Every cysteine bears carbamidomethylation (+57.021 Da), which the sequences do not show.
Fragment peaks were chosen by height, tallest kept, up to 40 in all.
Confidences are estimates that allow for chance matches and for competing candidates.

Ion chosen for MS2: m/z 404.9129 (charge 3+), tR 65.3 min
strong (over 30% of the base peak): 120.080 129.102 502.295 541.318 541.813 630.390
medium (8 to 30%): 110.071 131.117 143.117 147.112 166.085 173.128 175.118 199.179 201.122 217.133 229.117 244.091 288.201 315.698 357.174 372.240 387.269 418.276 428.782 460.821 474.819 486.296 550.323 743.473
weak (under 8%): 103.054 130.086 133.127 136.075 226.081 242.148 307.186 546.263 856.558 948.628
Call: LQDLIKDVLR (near certain, 99%)
Chemical formula: C54H97N15O16 | Calculated monoisotopic mass: 1211.7238 Da | Intensity explained: 55% | Bond coverage: 9 of 9 | Source protein: F-BAR domain only protein 1 (FCHO1, O14526) | Location: 92-101 | Residues the ladder does not order: none
Assigned peaks: y1 = 175.12, int. DL-CO = 201.12, int. DL = 229.12, b2 = 242.15, int. QD = 244.09, y2 = 288.20, y5-NH3 2+ = 307.19, y5 2+ = 315.70, b3 = 357.17, y6 2+ = 372.24, y3 = 387.27, y7 2+ = 428.78, y8 2+ = 486.30, y4 = 502.30, y9-H2O 2+ = 541.32, y9-NH3 2+ = 541.81, y9 2+ = 550.32, y5 = 630.39, y6 = 743.47, y7 = 856.56

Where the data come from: Biological source: Homo sapiens. enzyme=trypsin. The experiment used HCD for fragmentation.